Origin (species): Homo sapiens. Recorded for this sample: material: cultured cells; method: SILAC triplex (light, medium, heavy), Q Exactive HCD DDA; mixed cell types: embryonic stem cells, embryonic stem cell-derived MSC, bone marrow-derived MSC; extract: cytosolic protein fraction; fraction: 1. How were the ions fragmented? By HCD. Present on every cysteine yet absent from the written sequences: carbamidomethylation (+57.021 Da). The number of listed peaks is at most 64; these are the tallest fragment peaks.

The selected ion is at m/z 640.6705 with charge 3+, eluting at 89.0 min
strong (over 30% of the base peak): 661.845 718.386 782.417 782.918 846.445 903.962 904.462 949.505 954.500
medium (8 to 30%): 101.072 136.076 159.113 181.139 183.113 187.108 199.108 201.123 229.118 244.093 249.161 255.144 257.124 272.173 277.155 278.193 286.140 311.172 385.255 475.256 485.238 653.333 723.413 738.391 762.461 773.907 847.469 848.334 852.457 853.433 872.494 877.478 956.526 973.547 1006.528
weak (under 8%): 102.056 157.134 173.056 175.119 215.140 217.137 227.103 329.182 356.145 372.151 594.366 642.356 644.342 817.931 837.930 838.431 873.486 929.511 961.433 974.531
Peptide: LDGAQIPRDPSQQELPR (99%)
Formula: C81H134N26O28; Calculated mass: 1918.9861 Da; Precursor mass error: +1.9 ppm; Bonds covered: 11 of 16; Species: Homo sapiens; Residues whose order the peaks leave open: P7-D9, P10-Q12, Q13-E14
Ion assignments: 101.072 Q immonium, 102.056 E immonium, 173.056 int(DG), 175.119 y1, 201.123 a2, 229.118 b2, 244.093 int(DGA), 255.144 y2-NH3, 257.124 int(QQ), 272.173 y2, 286.140 b3, 372.151 int(DGAQ), 385.255 y3, 485.238 b5, 642.356 y5, 653.333 y11-NH3²⁺, 661.845 y11²⁺, 718.386 y12²⁺, 773.907 y13-NH3²⁺, 782.417 y13²⁺, 782.918 y13²⁺ M+1, 817.931 y14²⁺, 837.930 y15-NH3²⁺, 838.431 y15-NH3²⁺ M+1, 846.445 y15²⁺, 903.962 y16²⁺, 904.462 y16²⁺ M+1, 954.500 y8